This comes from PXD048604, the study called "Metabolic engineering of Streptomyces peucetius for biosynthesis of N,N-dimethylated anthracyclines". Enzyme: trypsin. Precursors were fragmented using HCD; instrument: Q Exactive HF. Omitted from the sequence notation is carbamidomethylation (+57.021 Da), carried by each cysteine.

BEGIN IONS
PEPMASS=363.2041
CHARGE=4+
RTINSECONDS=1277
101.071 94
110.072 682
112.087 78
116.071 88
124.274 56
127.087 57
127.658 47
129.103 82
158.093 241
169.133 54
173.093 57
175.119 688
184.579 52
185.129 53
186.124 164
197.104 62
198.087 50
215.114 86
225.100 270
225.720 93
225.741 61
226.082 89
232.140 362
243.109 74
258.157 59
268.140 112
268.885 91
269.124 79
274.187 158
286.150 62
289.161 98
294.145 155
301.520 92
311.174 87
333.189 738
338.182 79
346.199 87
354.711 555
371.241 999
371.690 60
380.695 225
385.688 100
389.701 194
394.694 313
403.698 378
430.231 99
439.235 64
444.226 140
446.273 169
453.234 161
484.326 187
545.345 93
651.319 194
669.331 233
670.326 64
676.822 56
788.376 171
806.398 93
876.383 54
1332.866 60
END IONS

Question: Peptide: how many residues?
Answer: Peptide length = 13 residues.

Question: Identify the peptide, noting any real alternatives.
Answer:
* ERPGTQHVVITGR, very high

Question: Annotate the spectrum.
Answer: Imm-Q 101.071, Imm-H 110.072, Imm-R-NH3 112.087, y1-NH3 158.093, y1 175.119, y2-NH3 215.114, y2 232.140, a2 258.157, b2-H2O 268.140, b2-NH3 269.124, b2 286.150, y3 333.189, b7-H2O^2 394.694, b7^2 403.698, b8-H2O^2 444.226, y4 446.273, b8^2 453.234, y5 545.345, b6-H2O 651.319, b6 669.331, b7-H2O 788.376, b7 806.398